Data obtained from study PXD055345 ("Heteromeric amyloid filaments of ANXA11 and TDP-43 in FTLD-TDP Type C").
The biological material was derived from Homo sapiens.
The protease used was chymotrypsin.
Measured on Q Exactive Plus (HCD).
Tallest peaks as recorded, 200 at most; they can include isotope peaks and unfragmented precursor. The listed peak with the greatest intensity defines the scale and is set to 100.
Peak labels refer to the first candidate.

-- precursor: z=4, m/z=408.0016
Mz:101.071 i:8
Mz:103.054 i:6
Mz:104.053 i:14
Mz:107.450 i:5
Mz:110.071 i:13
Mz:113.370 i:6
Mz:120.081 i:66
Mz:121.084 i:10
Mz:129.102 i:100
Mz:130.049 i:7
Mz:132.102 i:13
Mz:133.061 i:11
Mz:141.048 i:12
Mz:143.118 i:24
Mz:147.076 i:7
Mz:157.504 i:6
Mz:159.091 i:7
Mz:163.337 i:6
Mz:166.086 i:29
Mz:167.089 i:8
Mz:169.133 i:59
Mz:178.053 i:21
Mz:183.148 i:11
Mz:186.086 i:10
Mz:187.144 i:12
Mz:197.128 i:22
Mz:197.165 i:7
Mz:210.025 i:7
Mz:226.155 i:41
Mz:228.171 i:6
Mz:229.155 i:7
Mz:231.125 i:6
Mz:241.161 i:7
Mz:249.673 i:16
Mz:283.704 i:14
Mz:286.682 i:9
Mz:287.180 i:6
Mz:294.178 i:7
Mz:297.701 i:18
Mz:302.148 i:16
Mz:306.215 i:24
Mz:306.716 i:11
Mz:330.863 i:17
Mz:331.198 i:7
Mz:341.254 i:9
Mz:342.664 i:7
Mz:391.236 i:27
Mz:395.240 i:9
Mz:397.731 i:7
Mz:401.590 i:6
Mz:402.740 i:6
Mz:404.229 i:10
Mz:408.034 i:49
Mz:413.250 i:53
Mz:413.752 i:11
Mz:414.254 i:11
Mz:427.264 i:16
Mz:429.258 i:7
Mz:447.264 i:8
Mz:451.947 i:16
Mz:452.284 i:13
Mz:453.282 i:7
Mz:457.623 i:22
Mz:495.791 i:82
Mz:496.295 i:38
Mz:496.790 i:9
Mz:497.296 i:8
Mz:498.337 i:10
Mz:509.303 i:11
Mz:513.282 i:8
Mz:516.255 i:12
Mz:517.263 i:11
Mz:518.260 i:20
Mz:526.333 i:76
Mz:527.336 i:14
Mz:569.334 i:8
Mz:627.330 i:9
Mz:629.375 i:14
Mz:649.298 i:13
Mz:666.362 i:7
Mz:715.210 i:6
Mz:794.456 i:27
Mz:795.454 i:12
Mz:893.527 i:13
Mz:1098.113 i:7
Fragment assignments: 495.791 -> y8^2; 526.333 -> b5; 120.081 -> F immonium; 413.250 -> b4; 496.295 -> y8^2 iso1; 166.086 -> y1; 391.236 -> y3; 794.456 -> y6; 330.863 -> y8^3; 527.336 -> b5 iso1; 893.527 -> y7; 795.454 -> y6 iso1; 414.254 -> b4 iso1; 509.303 -> b5-17; 498.337 -> a5; 121.084 -> F immonium iso1; 404.229 -> internal-KQF; 186.086 -> b2; 395.240 -> b4-18; 341.254 -> internal-KVL; 167.089 -> y1 iso1; 101.071 -> Q immonium; 447.264 -> y7^2; 294.178 -> y2; 397.731 -> y6^2; 453.282 -> internal-PVKQ; 666.362 -> y5; 331.198 -> y8^3 iso1
Candidate sequences:
* GQKVLIPVKQFPKF: firm, 99%
Elemental formula: C80H129N19O17
Calculated monoisotopic mass: 1627.9814 Da
Protein: KH domain-containing, RNA-binding, signal transduction-associated protein 3 (KHDRBS3, O75525)
Residues: 57-70
Organism: Homo sapiens
Measured neutral mass: 1627.977 Da
Residues whose order the peaks leave open: G1-Q2, K3-V4, Q10-F11